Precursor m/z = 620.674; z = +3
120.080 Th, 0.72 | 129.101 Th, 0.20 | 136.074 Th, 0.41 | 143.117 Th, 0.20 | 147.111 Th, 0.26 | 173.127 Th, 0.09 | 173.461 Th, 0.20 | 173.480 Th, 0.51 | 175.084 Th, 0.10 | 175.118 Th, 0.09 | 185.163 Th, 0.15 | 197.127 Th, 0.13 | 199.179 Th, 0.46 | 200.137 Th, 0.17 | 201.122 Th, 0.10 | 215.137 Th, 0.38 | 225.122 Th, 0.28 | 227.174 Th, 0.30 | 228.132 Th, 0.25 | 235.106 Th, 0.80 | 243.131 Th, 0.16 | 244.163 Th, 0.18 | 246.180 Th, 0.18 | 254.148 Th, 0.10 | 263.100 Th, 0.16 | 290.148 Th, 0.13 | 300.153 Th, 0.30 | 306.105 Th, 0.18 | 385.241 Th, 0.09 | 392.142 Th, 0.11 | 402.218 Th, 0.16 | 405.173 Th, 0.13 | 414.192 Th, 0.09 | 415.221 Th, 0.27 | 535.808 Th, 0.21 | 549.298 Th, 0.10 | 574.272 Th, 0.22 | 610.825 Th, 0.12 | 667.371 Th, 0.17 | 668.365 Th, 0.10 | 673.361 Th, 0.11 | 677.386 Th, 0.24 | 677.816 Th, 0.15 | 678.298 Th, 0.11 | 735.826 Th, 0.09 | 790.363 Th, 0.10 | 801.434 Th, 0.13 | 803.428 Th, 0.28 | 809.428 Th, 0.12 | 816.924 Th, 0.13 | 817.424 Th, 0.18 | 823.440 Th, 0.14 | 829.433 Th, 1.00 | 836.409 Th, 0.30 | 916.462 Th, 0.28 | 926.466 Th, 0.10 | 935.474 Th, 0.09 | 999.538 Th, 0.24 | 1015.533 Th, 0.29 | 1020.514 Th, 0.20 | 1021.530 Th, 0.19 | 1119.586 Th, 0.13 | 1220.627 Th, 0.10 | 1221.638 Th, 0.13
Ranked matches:
- LNEGLLTVDEVSSSLRK (high)
Modified residues: none | Monoisotopic mass: 1859.0000 Da | Share of listed intensity explained: 18% | Bonds covered: 8 of 16 | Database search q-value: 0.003 | Order not shown by the fragments: L1-N2, E3-G4, D9-V11, S12-R16
Assignments:
mz,ion
147.111,y1 +K
677.386,y6
1020.514,y9 +DEV
1119.586,y10 +V
1220.627,y11 +T
610.825,y11++
667.371,y12++ +L
816.924,y15++ +EGL
228.132,b2 +LN
414.192,b4 +EG
129.101,y1-H2O
823.440,b8-NH3
200.137,a2
817.424,y15++ M+1
1221.638,y11 M+1

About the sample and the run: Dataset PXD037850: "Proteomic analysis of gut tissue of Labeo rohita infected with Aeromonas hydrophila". The sample comes from Labeo rohita. Sample details: material: intestine tissue; treatment: vehicle (PBS injection); time: 48 hours post infection. The protease used was trypsin. Acquisition details: instrument Orbitrap Fusion, fragmentation HCD.